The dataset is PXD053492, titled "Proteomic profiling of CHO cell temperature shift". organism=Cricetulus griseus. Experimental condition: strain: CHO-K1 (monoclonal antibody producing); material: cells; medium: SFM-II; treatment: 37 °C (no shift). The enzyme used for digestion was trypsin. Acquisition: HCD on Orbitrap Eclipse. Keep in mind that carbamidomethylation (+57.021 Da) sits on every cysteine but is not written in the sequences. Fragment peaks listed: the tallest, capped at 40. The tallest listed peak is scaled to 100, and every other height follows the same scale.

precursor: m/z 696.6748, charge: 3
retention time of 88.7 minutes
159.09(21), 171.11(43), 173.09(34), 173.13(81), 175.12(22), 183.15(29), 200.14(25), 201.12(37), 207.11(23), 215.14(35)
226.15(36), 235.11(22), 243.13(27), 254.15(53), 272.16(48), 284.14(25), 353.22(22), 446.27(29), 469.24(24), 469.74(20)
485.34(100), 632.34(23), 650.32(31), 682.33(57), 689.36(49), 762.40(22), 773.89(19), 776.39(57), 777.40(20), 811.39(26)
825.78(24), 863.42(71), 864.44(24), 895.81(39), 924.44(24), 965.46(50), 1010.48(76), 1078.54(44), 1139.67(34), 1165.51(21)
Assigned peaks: 175.12 y1 +R; 446.27 y4 +GTI; 632.34 y6 +AD; 689.36 y7 +G; 776.39 y8 +S; 863.42 y9 +S; 1010.48 y10 +F; 682.33 b6; 965.46 b8 +PW; 1078.54 b9 +I; 254.15 internal GTI-H2O; 272.16 internal GTI; 159.09 imm W
Best hit: AFHPTQPWIFSSGADGTIR
Assignment confidence: near certain
PTMs: none | Chemical formula: C96H138N26O27 | Mass error: -9.5 ppm | Intensity explained: 41% | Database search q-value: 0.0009 | Neutral mass: 2087.003 Da | Termini: one end was not made by the enzyme | Order not fixed by the main ion series: A1-Q6, P7-W8, A14-D15, G16-I18